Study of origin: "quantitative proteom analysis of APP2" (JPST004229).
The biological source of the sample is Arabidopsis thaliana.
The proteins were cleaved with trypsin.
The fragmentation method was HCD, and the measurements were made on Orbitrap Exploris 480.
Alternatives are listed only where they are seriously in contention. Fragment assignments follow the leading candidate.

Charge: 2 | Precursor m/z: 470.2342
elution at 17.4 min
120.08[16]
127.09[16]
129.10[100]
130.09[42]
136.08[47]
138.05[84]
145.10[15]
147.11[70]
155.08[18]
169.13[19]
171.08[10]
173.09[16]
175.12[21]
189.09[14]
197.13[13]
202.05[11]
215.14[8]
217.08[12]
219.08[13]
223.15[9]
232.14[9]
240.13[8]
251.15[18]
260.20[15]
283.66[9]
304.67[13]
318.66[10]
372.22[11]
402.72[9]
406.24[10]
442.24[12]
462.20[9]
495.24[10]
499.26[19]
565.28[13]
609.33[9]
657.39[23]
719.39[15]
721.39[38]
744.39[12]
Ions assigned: 147.11 y1, 260.20 y2, 721.39 y6, 219.08 b2, 129.10 y1-H2O, 130.09 y1-NH3, 657.39 y6-CH4SO, 155.08 b2-CH4SO, 462.20 internal SM(+15.99)NL
Peptide matches:
1. AM(+15.99)SM(+15.99)NLLK 0.90
Mods: oxidation on M2 and oxidation on M4 | Calculated monoisotopic mass: 938.4565 Da | Precursor error: -2.8 ppm | Share of listed intensity explained: 40% | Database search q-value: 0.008